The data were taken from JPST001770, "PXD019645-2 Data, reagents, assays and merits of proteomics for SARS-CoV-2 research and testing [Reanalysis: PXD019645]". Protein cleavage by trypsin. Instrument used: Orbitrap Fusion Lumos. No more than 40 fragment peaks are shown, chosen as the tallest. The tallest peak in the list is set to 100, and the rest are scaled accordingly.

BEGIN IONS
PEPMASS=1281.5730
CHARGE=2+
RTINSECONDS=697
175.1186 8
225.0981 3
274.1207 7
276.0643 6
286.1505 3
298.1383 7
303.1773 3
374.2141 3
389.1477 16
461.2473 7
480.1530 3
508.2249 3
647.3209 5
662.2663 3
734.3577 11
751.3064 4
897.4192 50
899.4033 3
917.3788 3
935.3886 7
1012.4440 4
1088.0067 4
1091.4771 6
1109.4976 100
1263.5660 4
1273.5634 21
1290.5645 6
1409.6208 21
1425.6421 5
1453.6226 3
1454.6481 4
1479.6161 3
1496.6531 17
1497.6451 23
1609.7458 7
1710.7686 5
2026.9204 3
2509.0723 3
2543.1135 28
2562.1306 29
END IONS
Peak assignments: 175.1186 [y1 +R]; 303.1773 [y2 +Q]; 374.2141 [y3 +A]; 461.2473 [y4 +S]; 647.3209 [y5 +W]; 734.3577 [y6 +S]; 897.4192 [y7 +Y]; 1012.4440 [y8 +D]; 1109.4976 [y9 +P]; 1409.6208 [y11 +HY]; 1496.6531 [y12 +S]; 1609.7458 [y13 +I]; 1710.7686 [y14 +T]; 2026.9204 [y18]; 274.1207 [b2 +LC(cam)]; 389.1477 [b3 +D]; 751.3064 [b7]; 1290.5645 [b12]; 1453.6226 [b13 +Y]; 286.1505 [y2-NH3]; 1091.4771 [y9-H2O]; 1479.6161 [y12-NH3]; 662.2663 [b6-H2O]; 935.3886 [b9-H2O]; 1425.6421 [a13]; 2562.1306 [prec]; 225.0981 [SH internal]; 276.0643 [C(cam)D internal]; 480.1530 [C(cam)DFG internal]; 1497.6451 [y12 M+1]
Proposed peptide: LC(cam)DFGSATTISHYPDYSWSAQR
Chance of being right: 0.99
Formula: C113H160N30O37S
Error: +1.3 ppm
Bonds covered: 18 of 21
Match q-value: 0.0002
Residues the ladder does not order: L1-C2, G5-A7